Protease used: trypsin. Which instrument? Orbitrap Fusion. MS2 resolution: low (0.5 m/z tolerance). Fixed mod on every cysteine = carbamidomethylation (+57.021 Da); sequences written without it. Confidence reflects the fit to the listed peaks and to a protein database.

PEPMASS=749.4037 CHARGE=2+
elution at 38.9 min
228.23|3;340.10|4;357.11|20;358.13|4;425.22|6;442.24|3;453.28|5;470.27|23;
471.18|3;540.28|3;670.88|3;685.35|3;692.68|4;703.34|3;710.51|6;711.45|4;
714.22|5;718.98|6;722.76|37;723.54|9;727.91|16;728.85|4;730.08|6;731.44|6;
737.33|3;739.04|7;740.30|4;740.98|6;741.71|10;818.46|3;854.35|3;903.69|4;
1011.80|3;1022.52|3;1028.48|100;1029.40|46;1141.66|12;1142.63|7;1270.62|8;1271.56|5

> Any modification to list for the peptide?
None.

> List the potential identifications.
{"INELPIDYFVFK": "99%"}

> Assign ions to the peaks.
| m/z | ion |
|---|---|
| 540.28 | y4 |
| 703.34 | y5 |
| 818.46 | y6 |
| 1028.48 | y8 |
| 1141.66 | y9 |
| 1270.62 | y10 |
| 228.23 | b2 |
| 357.11 | b3 |
| 470.27 | b4 |
| 685.35 | y5-H2O |
| 340.10 | b3-NH3 |
| 453.28 | b4-NH3 |
| 442.24 | a4 |
| 358.13 | b3 M+1 |
| 471.18 | b4 M+1 |
| 1029.40 | y8 M+1 |
| 1142.63 | y9 M+1 |
| 1271.56 | y10 M+1 |

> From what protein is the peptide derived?
Cyclase (B2M23_15060, A0AAC9W3K7), residues 64 to 75; number of other genes with the same peptide: 1.

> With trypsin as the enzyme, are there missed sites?
Count: 0.

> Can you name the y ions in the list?
y4, y5, y6, y8, y9 and y10.